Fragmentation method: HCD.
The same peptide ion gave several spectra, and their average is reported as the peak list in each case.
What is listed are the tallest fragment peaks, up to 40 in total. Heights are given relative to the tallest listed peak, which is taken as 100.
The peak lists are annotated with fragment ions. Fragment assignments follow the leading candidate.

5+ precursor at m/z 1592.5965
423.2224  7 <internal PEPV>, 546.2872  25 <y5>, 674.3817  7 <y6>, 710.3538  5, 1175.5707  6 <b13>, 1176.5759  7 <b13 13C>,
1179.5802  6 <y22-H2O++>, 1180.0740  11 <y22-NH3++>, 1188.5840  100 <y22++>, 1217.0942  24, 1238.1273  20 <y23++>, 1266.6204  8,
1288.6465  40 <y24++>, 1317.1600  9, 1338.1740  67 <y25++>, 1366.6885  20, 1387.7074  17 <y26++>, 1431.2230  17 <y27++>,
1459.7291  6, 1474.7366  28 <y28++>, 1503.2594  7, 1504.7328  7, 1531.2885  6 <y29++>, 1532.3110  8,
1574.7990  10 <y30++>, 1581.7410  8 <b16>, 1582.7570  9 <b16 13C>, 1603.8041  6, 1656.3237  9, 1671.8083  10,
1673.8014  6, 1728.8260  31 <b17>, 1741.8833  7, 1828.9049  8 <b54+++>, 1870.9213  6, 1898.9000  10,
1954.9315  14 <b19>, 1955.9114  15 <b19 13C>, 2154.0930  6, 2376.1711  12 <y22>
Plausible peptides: {"STSGGTAALGC[+57.0215]LVKDYFPEPVTVSWNSGALTSGVHTFPAVLQSSGLYSLSSVVTVPSSSLGTQTYICNVNHKPSNTK": "tentative"}